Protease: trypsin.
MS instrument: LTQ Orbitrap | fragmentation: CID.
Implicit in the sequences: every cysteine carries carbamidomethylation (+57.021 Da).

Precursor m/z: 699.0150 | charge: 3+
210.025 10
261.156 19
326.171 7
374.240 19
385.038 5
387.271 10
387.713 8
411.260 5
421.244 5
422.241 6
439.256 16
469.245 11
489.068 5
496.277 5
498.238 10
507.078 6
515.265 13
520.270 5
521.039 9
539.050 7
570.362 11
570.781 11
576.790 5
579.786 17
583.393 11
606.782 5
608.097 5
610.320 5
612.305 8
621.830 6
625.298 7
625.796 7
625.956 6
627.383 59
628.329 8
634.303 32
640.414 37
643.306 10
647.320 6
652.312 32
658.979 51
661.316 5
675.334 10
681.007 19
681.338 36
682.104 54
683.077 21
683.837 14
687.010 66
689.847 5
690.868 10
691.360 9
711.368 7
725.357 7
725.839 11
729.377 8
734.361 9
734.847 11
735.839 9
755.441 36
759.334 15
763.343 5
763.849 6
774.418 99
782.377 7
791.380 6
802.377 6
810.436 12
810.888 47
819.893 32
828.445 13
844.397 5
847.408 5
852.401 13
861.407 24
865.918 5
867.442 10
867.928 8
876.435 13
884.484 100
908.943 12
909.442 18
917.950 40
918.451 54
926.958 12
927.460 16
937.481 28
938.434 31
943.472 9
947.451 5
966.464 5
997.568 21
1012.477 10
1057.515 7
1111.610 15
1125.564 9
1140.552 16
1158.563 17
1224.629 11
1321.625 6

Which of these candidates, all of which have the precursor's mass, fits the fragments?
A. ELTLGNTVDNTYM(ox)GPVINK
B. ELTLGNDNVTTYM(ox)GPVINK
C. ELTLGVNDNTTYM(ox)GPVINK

The answer is A, ELTLGNTVDNTYM(ox)GPVINK. Matched b and y ions by option: 23 for A, 17 for B and 15 for C.

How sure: 0.99
Identified fragments:
261.156	y2+
326.171	b3-H2O+
374.240	y3+
387.713	y7++
439.256	b4-H2O+
469.245	y8++
496.277	b5-H2O+
570.362	y5+
576.790	y10++
610.320	b6-H2O+
625.298	y11-H2O++
625.796	y11-NH3++
627.383	y6+
628.329	b6+
634.303	y11++
683.837	y12++
711.368	b7-H2O+
725.357	y13-H2O++
729.377	b7+
734.361	y13++
774.418	y7+
782.377	y14-H2O++
791.380	y14++
810.436	b8-H2O+
810.888	y15-H2O++
819.893	y15++
828.445	b8+
867.928	y16-NH3++
876.435	y16++
917.950	y17-H2O++
918.451	y17-NH3++
926.958	y17++
927.460	y17++ M+1
937.481	y8+
943.472	b9+
1057.515	b10+
1140.552	b11-H2O+
1158.563	b11+
1321.625	b12+